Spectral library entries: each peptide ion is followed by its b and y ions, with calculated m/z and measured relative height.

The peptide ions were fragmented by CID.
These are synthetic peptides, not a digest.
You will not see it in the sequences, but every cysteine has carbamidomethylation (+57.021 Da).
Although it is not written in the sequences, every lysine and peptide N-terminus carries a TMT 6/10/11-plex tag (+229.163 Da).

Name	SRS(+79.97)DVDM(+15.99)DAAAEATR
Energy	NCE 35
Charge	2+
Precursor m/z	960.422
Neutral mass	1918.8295
317.202,0.020 (b1)
345.182,0.040 (y7 2+)
347.204,0.090 (y3)
473.303,0.200 (b2)
476.246,0.030 (y4)
547.283,0.050 (y5)
558.733,0.030 (b7 2+)
583.261,0.020 (y11 2+)
616.247,0.050 (b8 2+)
618.321,0.060 (y6)
640.302,0.020 (b3)
640.775,0.070 (y12 2+)
687.284,0.020 (b10 2+)
689.358,1.000 (y7)
722.802,0.070 (b11 2+)
724.274,0.040 (y13 2+)
755.329,0.310 (b4)
787.324,0.150 (b12 2+)
802.325,0.070 (y14 2+)
804.385,0.130 (y8)
822.842,0.050 (b13 2+)
854.397,0.200 (b5)
873.366,0.250 (b14 2+)
951.420,0.470 (y9)
969.424,0.250 (b6)
1066.447,0.110 (y10)
1116.459,0.020 (b7)
1165.515,0.250 (y11)
1231.486,0.320 (b8)
1280.542,0.050 (y12)
1302.523,0.030 (b9)
1373.561,0.030 (b10)
1444.598,0.020 (b11)
1447.541,0.010 (y13)
1573.640,0.040 (b12)
1644.677,0.010 (b13)
1745.725,0.040 (b14)
//

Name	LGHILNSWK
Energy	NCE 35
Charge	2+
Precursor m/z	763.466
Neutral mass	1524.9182
343.254,0.250 (b1)
376.276,0.510 (y1)
400.276,0.210 (b2)
537.335,0.730 (b3)
562.355,0.460 (y2)
575.832,0.050 (b8 2+)
592.343,0.080 (y8 2+)
649.387,0.550 (y3)
650.419,1.000 (b4)
876.514,1.000 (y5)
877.546,0.670 (b6)
964.578,0.150 (b7)
989.598,0.510 (y6)
1126.657,0.180 (y7)
1150.657,0.190 (b8)
1183.678,0.410 (y8)
//

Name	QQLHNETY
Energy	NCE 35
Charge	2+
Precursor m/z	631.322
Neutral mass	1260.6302
283.129,0.040 (y2)
358.229,0.030 (b1)
368.719,0.140 (b4 2+)
388.682,0.010 (y6 2+)
412.171,0.040 (y3)
425.740,0.370 (b5 2+)
486.287,0.090 (b2)
490.262,1.000 (b6 2+)
526.214,0.160 (y4)
540.785,0.780 (b7 2+)
599.371,0.410 (b3)
663.273,0.100 (y5)
736.430,0.320 (b4)
776.357,0.030 (y6)
850.473,0.070 (b5)
979.516,0.030 (b6)
1080.564,0.010 (b7)
//

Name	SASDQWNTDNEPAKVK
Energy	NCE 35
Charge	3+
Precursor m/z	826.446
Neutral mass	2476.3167
317.202,0.040 (b1)
376.276,0.170 (y1)
388.239,0.040 (b2)
416.805,0.050 (y3 2+)
452.323,0.010 (y4 2+)
475.344,0.130 (y2)
500.850,0.850 (y5 2+)
565.371,0.090 (y6 2+)
590.298,0.490 (b4)
622.392,1.000 (y7 2+)
679.906,0.080 (y8 2+)
718.357,0.220 (b5)
730.430,0.150 (y9 2+)
787.451,0.140 (y10 2+)
832.602,0.050 (y3)
880.491,0.110 (y11 2+)
903.639,0.050 (y4)
904.436,0.170 (b6)
944.520,0.370 (y12 2+)
1000.692,0.450 (y5)
1001.997,0.330 (b14 2+)
1018.479,0.130 (b7)
1045.550,0.110 (y14 2+)
1051.531,0.200 (b15 2+)
1081.068,0.080 (y15 2+)
1119.527,0.050 (b8)
1129.734,0.040 (y6)
1234.554,0.380 (b9)
1243.777,0.060 (y7)
1348.597,0.040 (b10)
1358.804,0.020 (y8)
1459.852,0.020 (y9)
1477.639,0.150 (b11)
//

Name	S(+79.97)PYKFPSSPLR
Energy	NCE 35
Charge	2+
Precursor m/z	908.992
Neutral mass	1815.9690
385.256,0.100 (y3)
397.169,0.210 (b1)
472.288,0.050 (y4)
559.320,0.030 (y5)
580.853,0.030 (y8 2+)
629.836,0.020 (b6 2+)
656.373,0.530 (y6)
657.285,0.160 (b3)
662.385,0.010 (y9 2+)
710.911,1.000 (y10 2+)
716.868,0.020 (b8 2+)
765.394,0.050 (b9 2+)
803.441,0.470 (y7)
821.936,0.070 (b10 2+)
1014.543,0.220 (b4)
1160.699,0.130 (y8)
1161.611,0.240 (b5)
1323.762,0.020 (y9)
1420.815,0.590 (y10)
1642.865,0.040 (b10)
//

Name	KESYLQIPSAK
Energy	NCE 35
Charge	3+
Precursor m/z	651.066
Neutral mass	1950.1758
316.202,0.070 (y4 2+)
358.739,0.020 (b2 2+)
372.744,0.010 (y5 2+)
376.276,0.030 (y1)
402.255,0.030 (b3 2+)
447.313,0.040 (y2)
483.787,0.060 (b4 2+)
493.316,0.010 (y7 2+)
534.345,0.070 (y3)
540.329,0.240 (b5 2+)
587.428,0.020 (b1)
604.358,1.000 (b6 2+)
618.363,0.030 (y9 2+)
631.398,0.870 (y4)
660.900,0.360 (b7 2+)
744.482,0.080 (y5)
752.942,0.020 (b9 2+)
803.503,0.010 (b3)
872.540,0.030 (y6)
966.566,0.010 (b4)
985.624,0.020 (y7)
1079.650,0.040 (b5)
1207.709,0.020 (b6)
1320.793,0.030 (b7)
//

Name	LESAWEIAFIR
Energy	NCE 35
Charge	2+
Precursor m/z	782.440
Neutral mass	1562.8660
288.203,0.040 (y2)
343.254,0.260 (b1)
435.271,0.070 (y3)
467.761,0.010 (y7 2+)
472.297,0.540 (b2)
506.309,0.140 (y4)
546.795,0.010 (y9 2+)
559.329,0.220 (b3)
611.317,0.020 (y10 2+)
619.393,0.640 (y5)
630.366,0.400 (b4)
748.435,0.160 (y6)
816.445,0.290 (b5)
934.515,0.250 (y7)
945.488,1.000 (b6)
1005.552,0.230 (y8)
1058.572,0.280 (b7)
1092.584,0.570 (y9)
1129.609,0.410 (b8)
1221.626,0.520 (y10)
1276.677,0.280 (b9)
1389.762,0.210 (b10)
//